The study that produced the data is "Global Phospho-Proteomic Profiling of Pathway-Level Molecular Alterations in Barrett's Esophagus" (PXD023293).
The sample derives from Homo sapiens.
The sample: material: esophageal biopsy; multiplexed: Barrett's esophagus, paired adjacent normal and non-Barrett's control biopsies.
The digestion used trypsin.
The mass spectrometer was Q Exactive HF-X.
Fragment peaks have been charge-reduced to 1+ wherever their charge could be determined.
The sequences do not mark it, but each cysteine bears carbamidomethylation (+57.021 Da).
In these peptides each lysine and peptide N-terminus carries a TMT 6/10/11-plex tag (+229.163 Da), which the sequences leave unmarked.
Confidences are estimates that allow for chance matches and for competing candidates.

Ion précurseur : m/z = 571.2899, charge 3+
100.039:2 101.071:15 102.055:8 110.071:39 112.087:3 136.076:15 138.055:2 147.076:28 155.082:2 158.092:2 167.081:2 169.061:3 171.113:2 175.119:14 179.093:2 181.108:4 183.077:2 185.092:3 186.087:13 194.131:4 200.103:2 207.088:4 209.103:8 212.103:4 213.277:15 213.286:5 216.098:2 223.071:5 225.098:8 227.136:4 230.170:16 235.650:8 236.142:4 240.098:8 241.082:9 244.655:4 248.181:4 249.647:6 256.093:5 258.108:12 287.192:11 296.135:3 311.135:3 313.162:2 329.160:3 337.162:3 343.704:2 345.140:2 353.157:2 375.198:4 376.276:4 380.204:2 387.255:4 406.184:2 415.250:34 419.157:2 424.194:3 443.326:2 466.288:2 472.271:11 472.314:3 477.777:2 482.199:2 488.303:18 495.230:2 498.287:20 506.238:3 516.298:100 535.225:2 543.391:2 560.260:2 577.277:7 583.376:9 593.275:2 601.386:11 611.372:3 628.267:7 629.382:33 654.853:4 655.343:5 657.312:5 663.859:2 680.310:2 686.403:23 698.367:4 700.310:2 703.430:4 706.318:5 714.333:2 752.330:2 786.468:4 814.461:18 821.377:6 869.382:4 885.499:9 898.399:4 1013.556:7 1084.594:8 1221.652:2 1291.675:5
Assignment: GQTLGQAQAHSQEQ
Match confidence: 0.99
Mods: only the fixed ones | Calculated mass: 1710.8488 Da | Precursor mass error: -0.6 ppm | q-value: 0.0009 | Species: Homo sapiens | Cleavage: one end was not made by the enzyme | Order taken from the database: S11-E13
Fragment assignments:
b3	516.30
immonium H	110.07
b2	415.25
b4	629.38
y1	147.08
b5	686.40
b3-H2O	498.29
b6	814.46
a3	488.30
whole tag	230.17
immonium Q	101.07
internal GQ	186.09
y2-H2O	258.11
a4	601.39
b1	287.19
b7	885.50
internal AH	209.10
immonium E	102.06
b9	1084.59
internal HS	225.10
b8	1013.56
y5	628.27
internal AH-CO	181.11
internal HS-H2O	207.09
y8	898.40
a2	387.26
a6	786.47
internal QAH	337.16
internal QAHS	424.19
internal AHS	296.14
b4-H2O	611.37
internal HSQE	482.20
internal SQE	345.14
internal HSQ	353.16
b10	1221.65
internal SQ	216.10
internal QA	200.10
internal GQ-CO	158.09
internal LG	171.11